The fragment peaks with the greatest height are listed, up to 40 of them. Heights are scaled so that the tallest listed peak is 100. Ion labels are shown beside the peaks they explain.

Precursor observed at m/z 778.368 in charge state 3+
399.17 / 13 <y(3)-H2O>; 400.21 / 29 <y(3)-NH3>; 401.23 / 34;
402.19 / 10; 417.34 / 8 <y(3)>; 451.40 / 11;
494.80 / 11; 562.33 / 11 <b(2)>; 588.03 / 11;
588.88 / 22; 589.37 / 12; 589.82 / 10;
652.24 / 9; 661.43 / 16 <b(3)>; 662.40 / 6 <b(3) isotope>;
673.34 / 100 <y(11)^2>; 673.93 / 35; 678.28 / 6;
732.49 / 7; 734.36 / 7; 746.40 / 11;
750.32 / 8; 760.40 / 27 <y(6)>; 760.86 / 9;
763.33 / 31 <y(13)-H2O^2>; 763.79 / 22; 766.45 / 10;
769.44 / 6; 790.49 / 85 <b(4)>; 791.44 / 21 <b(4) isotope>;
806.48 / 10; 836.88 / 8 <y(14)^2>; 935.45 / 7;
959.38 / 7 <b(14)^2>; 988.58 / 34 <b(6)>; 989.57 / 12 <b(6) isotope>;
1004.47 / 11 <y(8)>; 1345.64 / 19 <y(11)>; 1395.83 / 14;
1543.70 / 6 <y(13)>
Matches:
- (+304.21)-EQVEPTPEDEDDDIELR, probable
Chemical formula: C91[13C]7H154N22[15N]2O41; Cleavages seen: 7 of 16; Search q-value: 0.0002; Source protein: Retrotransposon-derived protein PEG10 (PEG10, Q86TG7); Organism: Homo sapiens; Neutral mass: 2332.082 Da

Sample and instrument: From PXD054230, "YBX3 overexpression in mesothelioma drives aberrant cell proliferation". Origin (species): Homo sapiens. The sample: material: cultured cells; extract: OOPS interface (RNA-bound proteins); mixed conditions: mesothelioma patient-derived cell lines 7T, 8T, 13T and healthy primary control cells. Proteins were proteolysed with trypsin. How were the spectra acquired? On Orbitrap Fusion Lumos, using CID. Expect fragment mass errors of up to 0.5 m/z.